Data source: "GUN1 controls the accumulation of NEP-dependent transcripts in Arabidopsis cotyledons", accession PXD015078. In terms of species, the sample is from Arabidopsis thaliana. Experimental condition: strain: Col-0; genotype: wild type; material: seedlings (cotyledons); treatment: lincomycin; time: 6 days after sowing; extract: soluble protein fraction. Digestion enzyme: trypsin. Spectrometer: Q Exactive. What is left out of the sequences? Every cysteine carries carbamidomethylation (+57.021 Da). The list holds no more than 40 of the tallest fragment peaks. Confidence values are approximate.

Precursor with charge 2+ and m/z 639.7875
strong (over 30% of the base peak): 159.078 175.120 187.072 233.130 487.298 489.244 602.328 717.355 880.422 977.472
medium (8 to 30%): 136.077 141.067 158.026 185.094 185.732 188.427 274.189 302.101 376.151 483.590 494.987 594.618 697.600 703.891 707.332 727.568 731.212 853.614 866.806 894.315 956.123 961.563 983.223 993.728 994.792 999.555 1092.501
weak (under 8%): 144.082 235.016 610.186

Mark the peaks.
{"y1 +R": 175.120, "y2 +V": 274.189, "y4 +NV": 487.298, "y5 +D": 602.328, "y6 +D": 717.355, "y7 +Y": 880.422, "y8 +P": 977.472, "y8++": 489.244, "y9 +D": 1092.501, "b2 +GE": 187.072, "b3 +D": 302.101, "a2": 159.078, "internal-DPY": 376.151, "immonium Y": 136.077}

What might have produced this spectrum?
1. GEDPYDDNVVR (high)

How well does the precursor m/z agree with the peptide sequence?
+6.3 ppm, based on a calculated m/z of 639.7835.

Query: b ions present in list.
b2 and b3.

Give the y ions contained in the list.
y1, y2, y4, y5, y6, y7, y8 and y9.

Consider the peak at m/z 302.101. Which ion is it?
The peak at m/z 302.101 is the ion b3, which here means the first 3 residues (GED), charge 1+.